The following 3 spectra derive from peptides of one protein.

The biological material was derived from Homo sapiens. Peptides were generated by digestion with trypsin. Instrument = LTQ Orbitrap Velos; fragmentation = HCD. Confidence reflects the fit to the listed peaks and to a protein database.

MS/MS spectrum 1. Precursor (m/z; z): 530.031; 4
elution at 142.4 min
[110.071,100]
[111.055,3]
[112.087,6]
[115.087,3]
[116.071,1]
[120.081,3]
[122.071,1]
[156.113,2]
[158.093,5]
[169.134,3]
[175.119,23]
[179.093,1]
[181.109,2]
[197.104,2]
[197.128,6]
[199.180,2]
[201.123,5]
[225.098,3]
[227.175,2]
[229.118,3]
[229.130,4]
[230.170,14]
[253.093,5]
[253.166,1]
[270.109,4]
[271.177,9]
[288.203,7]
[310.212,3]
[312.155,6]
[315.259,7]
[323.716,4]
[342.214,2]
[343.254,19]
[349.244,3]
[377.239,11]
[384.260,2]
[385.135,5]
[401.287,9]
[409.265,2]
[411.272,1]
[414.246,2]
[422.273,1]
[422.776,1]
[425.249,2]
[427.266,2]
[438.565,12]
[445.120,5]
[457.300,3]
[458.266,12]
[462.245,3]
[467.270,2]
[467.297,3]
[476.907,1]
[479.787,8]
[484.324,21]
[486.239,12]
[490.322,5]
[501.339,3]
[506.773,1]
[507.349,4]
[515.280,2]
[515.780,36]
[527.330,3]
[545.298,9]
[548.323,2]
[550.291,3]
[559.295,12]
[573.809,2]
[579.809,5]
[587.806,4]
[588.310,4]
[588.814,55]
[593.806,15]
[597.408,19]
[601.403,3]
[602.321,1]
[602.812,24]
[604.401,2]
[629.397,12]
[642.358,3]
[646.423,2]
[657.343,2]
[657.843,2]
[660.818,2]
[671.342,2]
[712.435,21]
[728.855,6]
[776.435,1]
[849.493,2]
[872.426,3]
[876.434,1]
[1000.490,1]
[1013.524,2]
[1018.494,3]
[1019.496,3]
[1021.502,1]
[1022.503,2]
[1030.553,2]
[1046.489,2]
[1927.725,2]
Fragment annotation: 175.119 y1, 288.203 y2, 401.287 y3, 548.323 y4, 776.435 y6, 377.239 b1, 490.322 b2, 646.423 b3, 323.716 b3²⁺, 458.266 b6²⁺, 1030.553 b7, 515.780 b7²⁺, 559.295 b8²⁺, 602.812 b9²⁺, 671.342 b10²⁺, 728.855 b11²⁺, 486.239 b11³⁺, 158.093 y1-NH3, 271.177 y2-NH3, 384.260 y3-NH3, 484.324 y4-CH4SO, 597.408 y5-CH4SO, 712.435 y6-CH4SO, 849.493 y7-CH4SO, 629.397 b3-NH3, 1013.524 b7-NH3, 506.773 b7-H2O²⁺, 550.291 b8-H2O²⁺, 593.806 b9-H2O²⁺, 349.244 a1, 197.104 int SH-CO, 199.180 int LL-CO, 201.123 int DL-CO, 225.098 int SH, 227.175 int LL, 229.118 int DL, 253.093 int HD, 270.109 int PGD, 385.135 int PGDD, 110.071 Imm-H, 112.087 Imm-R-NH3, 120.081 Imm-F, 230.170 intact tag
Likeliest peptide: (tmt)-FLRPGDDSSHDLM(ox)LLR (near certain, 99%)

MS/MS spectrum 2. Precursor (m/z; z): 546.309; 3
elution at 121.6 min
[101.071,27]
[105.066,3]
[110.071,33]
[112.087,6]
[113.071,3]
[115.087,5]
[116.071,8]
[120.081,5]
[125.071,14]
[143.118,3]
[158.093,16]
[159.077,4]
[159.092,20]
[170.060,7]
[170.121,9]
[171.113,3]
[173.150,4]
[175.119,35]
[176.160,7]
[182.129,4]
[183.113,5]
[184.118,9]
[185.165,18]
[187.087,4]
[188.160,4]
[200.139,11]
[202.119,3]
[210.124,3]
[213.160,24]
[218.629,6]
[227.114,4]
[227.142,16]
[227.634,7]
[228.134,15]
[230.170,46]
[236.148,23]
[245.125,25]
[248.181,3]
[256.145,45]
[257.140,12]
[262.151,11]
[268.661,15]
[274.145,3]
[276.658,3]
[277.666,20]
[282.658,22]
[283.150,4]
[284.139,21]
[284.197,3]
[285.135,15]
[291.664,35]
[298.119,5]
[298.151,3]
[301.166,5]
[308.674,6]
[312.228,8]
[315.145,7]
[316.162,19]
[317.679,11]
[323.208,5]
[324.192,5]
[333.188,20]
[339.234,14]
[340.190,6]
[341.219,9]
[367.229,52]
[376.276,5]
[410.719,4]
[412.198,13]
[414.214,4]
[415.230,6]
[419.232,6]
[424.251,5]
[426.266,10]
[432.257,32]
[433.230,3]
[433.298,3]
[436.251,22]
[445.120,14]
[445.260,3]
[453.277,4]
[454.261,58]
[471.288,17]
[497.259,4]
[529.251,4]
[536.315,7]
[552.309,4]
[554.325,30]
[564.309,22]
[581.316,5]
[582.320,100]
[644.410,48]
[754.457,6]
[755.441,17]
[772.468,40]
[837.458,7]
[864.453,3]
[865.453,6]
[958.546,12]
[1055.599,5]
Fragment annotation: 175.119 y1, 262.151 y2, 333.188 y3, 432.257 y4, 644.410 y6, 772.468 y7, 958.546 y8, 1055.599 y9, 367.229 b1, 184.118 b1²⁺, 454.261 b2, 227.634 b2²⁺, 582.320 b3, 291.664 b3²⁺, 340.190 b4²⁺, 865.453 b5, 433.230 b5²⁺, 497.259 b6²⁺, 158.093 y1-NH3, 245.125 y2-NH3, 316.162 y3-NH3, 415.230 y4-NH3, 754.457 y7-H2O, 755.441 y7-NH3, 436.251 b2-H2O, 218.629 b2-H2O²⁺, 564.309 b3-H2O, 282.658 b3-H2O²⁺, 283.150 b3-NH3²⁺, 339.234 a1, 426.266 a2, 554.325 a3, 837.458 a5, 143.118 int VA-CO, 159.077 int AS, 171.113 int VA, 185.165 int VL-CO, 200.139 int QV-CO, 213.160 int VL, 228.134 int QV, 256.145 int PW-CO, 284.139 int PW, 284.197 int LVA, 312.228 int VLV, 315.145 int WQ, 341.219 int QVL, 412.198 int QPW, 414.214 int WQV, 101.071 Imm-Q, 110.071 Imm-H, 112.087 Imm-R-NH3, 159.092 Imm-W, 230.170 intact tag
Likeliest peptide: (tmt)-HSQPWQVLVASR (near certain, 99%)

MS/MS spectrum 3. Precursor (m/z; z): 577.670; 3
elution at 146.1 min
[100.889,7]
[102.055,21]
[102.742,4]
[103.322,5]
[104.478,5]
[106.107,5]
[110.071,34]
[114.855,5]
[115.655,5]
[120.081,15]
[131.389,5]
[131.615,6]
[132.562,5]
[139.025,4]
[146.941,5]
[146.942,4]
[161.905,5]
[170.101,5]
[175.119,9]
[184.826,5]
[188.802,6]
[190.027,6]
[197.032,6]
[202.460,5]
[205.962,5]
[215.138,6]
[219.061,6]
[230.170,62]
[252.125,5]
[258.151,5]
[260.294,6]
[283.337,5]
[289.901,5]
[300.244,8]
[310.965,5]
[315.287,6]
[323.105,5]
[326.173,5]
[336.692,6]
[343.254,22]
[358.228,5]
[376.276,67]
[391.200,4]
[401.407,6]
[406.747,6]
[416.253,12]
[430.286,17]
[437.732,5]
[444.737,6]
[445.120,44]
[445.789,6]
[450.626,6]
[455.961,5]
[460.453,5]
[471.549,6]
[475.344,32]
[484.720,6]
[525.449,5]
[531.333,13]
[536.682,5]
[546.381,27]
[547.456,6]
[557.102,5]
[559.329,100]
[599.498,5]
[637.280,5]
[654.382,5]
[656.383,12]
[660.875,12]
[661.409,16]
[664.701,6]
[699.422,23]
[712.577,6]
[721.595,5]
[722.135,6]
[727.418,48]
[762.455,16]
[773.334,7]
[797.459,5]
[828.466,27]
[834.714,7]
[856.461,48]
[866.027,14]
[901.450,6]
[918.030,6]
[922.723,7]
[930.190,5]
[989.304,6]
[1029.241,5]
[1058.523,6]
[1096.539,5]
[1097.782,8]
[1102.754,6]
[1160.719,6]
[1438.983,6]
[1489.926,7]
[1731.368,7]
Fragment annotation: 376.276 y1, 475.344 y2, 546.381 y3, 661.409 y4, 762.455 y5, 343.254 b1, 430.286 b2, 559.329 b3, 656.383 b4, 727.418 b5, 856.461 b6, 531.333 a3, 699.422 a5, 828.466 a6, 102.055 Imm-E, 230.170 intact tag
Likeliest peptide: (tmt)-LSEPAELTDAVK(tmt) (near certain, 99%)

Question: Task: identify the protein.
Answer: Prostate-specific antigen (KLK3, P07288).

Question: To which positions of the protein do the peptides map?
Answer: HSQPWQVLVASR (34-45), FLRPGDDSSHDLMLLR (110-125), LSEPAELTDAVK (126-137).

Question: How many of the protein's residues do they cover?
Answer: The sequence coverage is 40 of 261 residues, equal to 15%.